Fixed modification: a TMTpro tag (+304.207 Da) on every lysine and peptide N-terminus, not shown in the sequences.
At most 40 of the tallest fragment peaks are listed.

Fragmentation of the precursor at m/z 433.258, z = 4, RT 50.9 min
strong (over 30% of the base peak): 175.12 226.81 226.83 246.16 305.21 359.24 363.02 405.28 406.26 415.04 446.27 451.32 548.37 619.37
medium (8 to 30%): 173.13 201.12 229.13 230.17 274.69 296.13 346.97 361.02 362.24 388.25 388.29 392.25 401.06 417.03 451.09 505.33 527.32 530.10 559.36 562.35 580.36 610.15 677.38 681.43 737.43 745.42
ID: TVGDPLTGHPK
Confidence in the match: firm, 99%
Close rivals: n/a
PTMs: only the fixed ones
Formula: C65[13C]14H130N16[15N]4O22
Calculated monoisotopic mass: 1729.0020 Da
Matched intensity: 33%
Backbone bonds with an ion: 6 of 10
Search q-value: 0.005
Measured neutral mass: 1729.003 Da
Stretches of unproven order: P5-H9
Fragment assignments:
548.37,y2
451.32,y1
406.26,b1
305.21,intact tag
562.35,b3
677.38,b4
505.33,b2
527.32,y7^2
274.69,y2^2
296.13,int TGH

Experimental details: For digestion, trypsin was used. Tandem mass spectra were obtained on Orbitrap Fusion Lumos.